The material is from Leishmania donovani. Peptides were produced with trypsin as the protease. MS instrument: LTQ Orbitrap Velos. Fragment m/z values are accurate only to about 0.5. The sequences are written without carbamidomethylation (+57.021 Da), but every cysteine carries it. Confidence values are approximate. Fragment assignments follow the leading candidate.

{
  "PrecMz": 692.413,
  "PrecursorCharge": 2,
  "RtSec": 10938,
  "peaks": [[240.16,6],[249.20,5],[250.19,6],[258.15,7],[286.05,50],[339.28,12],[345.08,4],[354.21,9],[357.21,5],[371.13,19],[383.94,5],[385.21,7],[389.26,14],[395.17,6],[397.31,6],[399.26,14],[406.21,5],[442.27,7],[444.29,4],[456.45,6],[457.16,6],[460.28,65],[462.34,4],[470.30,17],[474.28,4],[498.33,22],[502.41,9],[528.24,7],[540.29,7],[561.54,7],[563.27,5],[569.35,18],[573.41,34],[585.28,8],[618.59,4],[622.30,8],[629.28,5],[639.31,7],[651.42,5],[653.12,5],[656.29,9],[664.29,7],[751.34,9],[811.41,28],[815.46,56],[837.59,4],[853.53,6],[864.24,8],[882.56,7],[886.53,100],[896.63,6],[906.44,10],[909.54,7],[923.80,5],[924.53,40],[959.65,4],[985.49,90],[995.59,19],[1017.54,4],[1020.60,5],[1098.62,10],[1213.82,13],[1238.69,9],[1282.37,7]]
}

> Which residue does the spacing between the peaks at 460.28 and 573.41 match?
Delta = 113.13; match: leucine or isoleucine (L/I) (residue mass 113.08).

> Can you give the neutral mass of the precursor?
Taking the proton mass 1.00728 off the m/z and then multiplying by 2 gives 1382.811 Da.

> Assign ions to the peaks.
389.26 is y3, 460.28 is y4, 573.41 is y5, 815.46 is y7, 886.53 is y8, 985.49 is y9, 1098.62 is y10, 1213.82 is y11, 286.05 is b3, 399.26 is b4, 498.33 is b5, 569.35 is b6, 811.41 is b8, 924.53 is b9, 995.59 is b10, 442.27 is y4-H2O, 906.44 is b9-H2O, 470.30 is a5, 896.63 is a9, 371.13 is a4 or y3-H2O

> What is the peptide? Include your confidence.
LGDIVAELLALEK
Probability: 99%

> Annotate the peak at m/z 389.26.
Ion: y3. m/z: 389.26. Corresponds to the last 3 residues (LEK), charge 1+.

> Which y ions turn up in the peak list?
y3, y4, y5, y7, y8, y9, y10 and y11.